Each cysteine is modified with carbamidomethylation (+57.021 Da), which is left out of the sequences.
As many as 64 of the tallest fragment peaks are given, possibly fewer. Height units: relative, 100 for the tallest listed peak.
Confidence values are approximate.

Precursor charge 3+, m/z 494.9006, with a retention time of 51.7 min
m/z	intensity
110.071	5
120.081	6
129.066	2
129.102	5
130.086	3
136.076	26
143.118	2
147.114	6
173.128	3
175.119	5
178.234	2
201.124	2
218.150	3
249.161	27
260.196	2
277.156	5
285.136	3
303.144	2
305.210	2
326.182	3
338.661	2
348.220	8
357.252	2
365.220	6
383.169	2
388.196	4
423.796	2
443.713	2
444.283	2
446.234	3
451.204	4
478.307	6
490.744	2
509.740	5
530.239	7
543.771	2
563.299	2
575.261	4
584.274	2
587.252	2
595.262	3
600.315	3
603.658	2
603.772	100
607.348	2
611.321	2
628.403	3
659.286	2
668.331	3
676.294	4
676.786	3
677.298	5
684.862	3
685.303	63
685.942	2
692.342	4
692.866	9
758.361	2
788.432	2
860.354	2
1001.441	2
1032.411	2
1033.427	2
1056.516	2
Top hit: LYGMNEEEWRR
Assignment confidence: almost certain, 99%
Formula: C64H95N19O20S
Precursor error: +5.3 ppm
Explained intensity: 62%
Bond coverage: 6 of 10
Peak annotations:
110.071	5	?
120.081	6	?
129.066	2	?
129.102	5	?
130.086	3	?
136.076	26	imm(Y)
143.118	2	?
147.114	6	?
173.128	3	?
175.119	5	y1
178.234	2	?
201.124	2	?
218.150	3	?
249.161	27	a2
260.196	2	?
277.156	5	b2
285.136	3	?
303.144	2	?
305.210	2	?
326.182	3	?
338.661	2	?
348.220	8	?
357.252	2	?
365.220	6	?
383.169	2	?
388.196	4	y5^2
423.796	2	?
443.713	2	y6-18^2
444.283	2	?
446.234	3	?
451.204	4	?
478.307	6	?
490.744	2	?
509.740	5	y7^2
530.239	7	?
543.771	2	?
563.299	2	?
575.261	4	y8^2
584.274	2	?
587.252	2	?
595.262	3	y9-17^2
600.315	3	?
603.658	2	?
603.772	100	y9^2
607.348	2	?
611.321	2	?
628.403	3	?
659.286	2	?
668.331	3	?
676.294	4	y10-18^2
676.786	3	y10-17^2
677.298	5	?
684.862	3	?
685.303	63	y10^2
685.942	2	?
692.342	4	?
692.866	9	?
758.361	2	y5-17
788.432	2	?
860.354	2	?
1001.441	2	y7-17
1032.411	2	?
1033.427	2	?
1056.516	2	?

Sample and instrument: For digestion, trypsin was used. The spectra come from Orbitrap Fusion Lumos, and fragmentation was by HCD.